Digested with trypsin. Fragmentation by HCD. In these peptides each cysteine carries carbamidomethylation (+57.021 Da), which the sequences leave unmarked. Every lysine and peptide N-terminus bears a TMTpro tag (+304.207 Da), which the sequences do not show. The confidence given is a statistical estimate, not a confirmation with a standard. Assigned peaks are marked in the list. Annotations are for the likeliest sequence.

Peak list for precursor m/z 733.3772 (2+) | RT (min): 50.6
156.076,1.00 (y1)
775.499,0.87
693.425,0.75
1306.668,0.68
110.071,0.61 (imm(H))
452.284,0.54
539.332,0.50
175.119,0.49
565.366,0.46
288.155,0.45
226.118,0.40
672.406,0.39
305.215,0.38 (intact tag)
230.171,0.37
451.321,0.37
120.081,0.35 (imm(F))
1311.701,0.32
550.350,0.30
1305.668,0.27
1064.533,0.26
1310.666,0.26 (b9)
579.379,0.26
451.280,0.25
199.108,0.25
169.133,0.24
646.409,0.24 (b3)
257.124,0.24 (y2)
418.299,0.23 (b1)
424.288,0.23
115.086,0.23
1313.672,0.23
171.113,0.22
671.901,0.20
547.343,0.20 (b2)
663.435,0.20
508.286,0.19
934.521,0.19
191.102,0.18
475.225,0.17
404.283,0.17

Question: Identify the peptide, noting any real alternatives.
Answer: LEVAESEFTH
Reliability: 0.99
Next best: n/a

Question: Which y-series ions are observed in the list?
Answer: y1 and y2.

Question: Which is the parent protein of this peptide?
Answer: Phosphatidylinositol 4-phosphate 5-kinase type-1 alpha (PIP5K1A, Q99755), residues 553 to 562.

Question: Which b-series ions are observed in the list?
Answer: b1, b2, b3 and b9.

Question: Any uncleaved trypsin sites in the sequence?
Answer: None.